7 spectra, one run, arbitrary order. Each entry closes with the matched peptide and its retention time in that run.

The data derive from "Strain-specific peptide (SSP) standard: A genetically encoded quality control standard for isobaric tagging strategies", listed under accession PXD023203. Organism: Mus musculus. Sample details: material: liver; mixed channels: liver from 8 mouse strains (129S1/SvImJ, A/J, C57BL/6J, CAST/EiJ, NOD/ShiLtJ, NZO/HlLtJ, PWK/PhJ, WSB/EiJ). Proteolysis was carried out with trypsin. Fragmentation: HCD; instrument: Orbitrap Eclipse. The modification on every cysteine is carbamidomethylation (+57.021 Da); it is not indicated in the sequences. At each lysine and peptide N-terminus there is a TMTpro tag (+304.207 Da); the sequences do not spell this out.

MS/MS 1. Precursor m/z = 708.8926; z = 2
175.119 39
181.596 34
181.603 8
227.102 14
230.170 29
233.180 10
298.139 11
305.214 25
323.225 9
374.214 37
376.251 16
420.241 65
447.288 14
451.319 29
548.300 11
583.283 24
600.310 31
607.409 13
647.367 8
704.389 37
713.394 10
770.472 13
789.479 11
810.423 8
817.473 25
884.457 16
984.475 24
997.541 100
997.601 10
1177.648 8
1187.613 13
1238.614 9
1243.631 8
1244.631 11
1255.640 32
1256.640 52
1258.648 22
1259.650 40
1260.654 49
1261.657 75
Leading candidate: DLGNLPEAQR
How sure: 0.99
Peak annotations:
997.541 → y9
420.241 → b1
175.119 → y1
374.214 → y3
704.389 → b4
600.310 → y5
817.473 → b5
305.214 → cleaved tag
583.283 → y5-NH3
884.457 → y8
789.479 → a5
298.139 → internal PEA
713.394 → y6
RT (min): 43.4

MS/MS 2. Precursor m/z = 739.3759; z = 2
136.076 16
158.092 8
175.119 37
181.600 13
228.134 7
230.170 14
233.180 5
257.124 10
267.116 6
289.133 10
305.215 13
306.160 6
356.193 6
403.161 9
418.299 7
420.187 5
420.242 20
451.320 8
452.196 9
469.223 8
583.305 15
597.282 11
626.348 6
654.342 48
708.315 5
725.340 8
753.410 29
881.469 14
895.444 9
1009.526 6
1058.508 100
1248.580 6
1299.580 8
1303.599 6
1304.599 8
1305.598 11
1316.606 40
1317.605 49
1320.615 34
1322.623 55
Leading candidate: DYAVQQYMR
How sure: 0.99
Peak annotations:
1058.508 → y8
654.342 → b3
175.119 → y1
753.410 → b4
420.242 → b1
136.076 → Y immonium
583.305 → b2
881.469 → b5
305.215 → cleaved tag
597.282 → y4
257.124 → internal QQ
289.133 → y2-NH3
452.196 → y3-NH3
895.444 → y7
469.223 → y3
725.340 → y5
158.092 → y1-NH3
228.134 → internal VQ
356.193 → internal VQQ
626.348 → a3
306.160 → y2
1009.526 → b6
708.315 → y5-NH3
420.187 → internal QQY
RT (min): 49.7

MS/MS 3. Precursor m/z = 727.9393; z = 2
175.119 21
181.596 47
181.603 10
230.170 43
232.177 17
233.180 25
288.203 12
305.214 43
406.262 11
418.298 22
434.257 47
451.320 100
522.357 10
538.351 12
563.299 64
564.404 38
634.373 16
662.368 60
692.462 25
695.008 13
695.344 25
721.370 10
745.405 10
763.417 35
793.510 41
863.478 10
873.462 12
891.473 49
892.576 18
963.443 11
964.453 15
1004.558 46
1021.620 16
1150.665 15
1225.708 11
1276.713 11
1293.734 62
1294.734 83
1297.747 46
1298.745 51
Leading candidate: EEVTQLK
How sure: 0.99
Peak annotations:
451.320 → y1
563.299 → b2
662.368 → b3
891.473 → b5
434.257 → b1
1004.558 → b6
305.214 → cleaved tag
793.510 → y4
564.404 → y2
763.417 → b4
692.462 → y3
892.576 → y5
634.373 → a3
1021.620 → y6
873.462 → b5-H2O
406.262 → a1
863.478 → a5
745.405 → b4-H2O
RT (min): 48.3

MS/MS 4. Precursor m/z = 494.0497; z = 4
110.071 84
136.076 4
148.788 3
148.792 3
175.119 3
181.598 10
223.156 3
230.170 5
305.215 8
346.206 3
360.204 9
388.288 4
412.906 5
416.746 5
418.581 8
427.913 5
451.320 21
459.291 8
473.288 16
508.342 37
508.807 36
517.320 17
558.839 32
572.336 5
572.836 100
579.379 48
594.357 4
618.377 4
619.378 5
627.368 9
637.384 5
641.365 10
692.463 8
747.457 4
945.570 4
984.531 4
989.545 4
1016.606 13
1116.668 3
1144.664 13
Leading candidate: REELLAQHLAGK
How sure: 0.99
Peak annotations:
572.836 → b7^2
110.071 → H immonium
579.379 → y3
508.342 → y2
508.807 → b6^2
451.320 → y1
473.288 → b5^2
1144.664 → b7
1016.606 → b6
641.365 → b8^2
360.204 → b3^2
305.215 → cleaved tag
692.463 → y4
619.378 → y9-NH3^2
416.746 → b4^2
427.913 → b8^3
945.570 → b5
1116.668 → a7
RT (min): 56.0

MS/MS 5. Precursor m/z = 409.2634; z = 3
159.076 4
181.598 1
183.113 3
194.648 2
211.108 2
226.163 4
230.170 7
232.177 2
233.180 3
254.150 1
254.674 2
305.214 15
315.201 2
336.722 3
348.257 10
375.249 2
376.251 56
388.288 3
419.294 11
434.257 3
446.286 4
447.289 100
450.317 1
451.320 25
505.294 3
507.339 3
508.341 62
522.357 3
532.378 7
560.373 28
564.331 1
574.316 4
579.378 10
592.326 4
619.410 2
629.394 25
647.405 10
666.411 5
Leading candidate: AALSAGK
How sure: 0.95
Peak annotations:
447.289 → b2
508.341 → y2
376.251 → b1
560.373 → b3
451.320 → y1
629.394 → b4-H2O
305.214 → cleaved tag
419.294 → a2
647.405 → b4
348.257 → a1
579.378 → y3
532.378 → a3
666.411 → y4
226.163 → y1^2
159.076 → internal SA
619.410 → a4
254.674 → y2^2
RT (min): 32.0

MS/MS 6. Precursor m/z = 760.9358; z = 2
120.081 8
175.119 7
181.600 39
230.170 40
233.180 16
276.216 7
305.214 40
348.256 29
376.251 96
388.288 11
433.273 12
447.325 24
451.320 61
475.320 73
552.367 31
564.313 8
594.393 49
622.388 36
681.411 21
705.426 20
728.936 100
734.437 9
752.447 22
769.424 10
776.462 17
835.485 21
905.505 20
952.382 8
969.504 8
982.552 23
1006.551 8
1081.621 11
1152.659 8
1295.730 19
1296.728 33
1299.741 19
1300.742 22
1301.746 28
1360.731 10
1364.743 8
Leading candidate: AVFM(ox)AETK
How sure: 0.99
Peak annotations:
728.936 → prec-CH4SO^2
376.251 → b1
475.320 → b2
451.320 → y1
594.393 → a3
305.214 → cleaved tag
622.388 → b3
552.367 → y2
348.256 → a1
447.325 → a2
982.552 → y6-CH4SO
752.447 → y4
835.485 → y5-CH4SO
681.411 → y3
705.426 → b4-CH4SO
905.505 → b6-CH4SO
776.462 → b5-CH4SO
1081.621 → y7-CH4SO
769.424 → b4
734.437 → y4-H2O
969.504 → b6
564.313 → y7-H2O^2
120.081 → F immonium
1006.551 → b7-CH4SO
RT (min): 54.9

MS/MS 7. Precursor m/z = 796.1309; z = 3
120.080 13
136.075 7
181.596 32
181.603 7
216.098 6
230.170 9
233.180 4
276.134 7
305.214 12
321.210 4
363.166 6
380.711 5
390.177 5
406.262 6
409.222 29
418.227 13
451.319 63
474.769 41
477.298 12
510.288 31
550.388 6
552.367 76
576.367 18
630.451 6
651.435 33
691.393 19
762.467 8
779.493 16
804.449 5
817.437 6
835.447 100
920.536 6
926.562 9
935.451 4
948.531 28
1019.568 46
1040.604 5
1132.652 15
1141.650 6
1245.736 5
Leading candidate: TAVDSGIALLTNFQVTK
How sure: 0.99
Peak annotations:
835.447 → b6
552.367 → y2
451.319 → y1
1019.568 → b8
651.435 → y3
948.531 → b7
691.393 → b4
576.367 → b3
779.493 → y4
1132.652 → b9
120.080 → F immonium
477.298 → b2
305.214 → cleaved tag
926.562 → y5
762.467 → y4-NH3
276.134 → internal FQ
363.166 → internal TNF
406.262 → b1
817.437 → b6-H2O
920.536 → a7
216.098 → internal TN
1141.650 → y7
390.177 → internal NFQ
1040.604 → y6
1245.736 → b10
RT (min): 86.5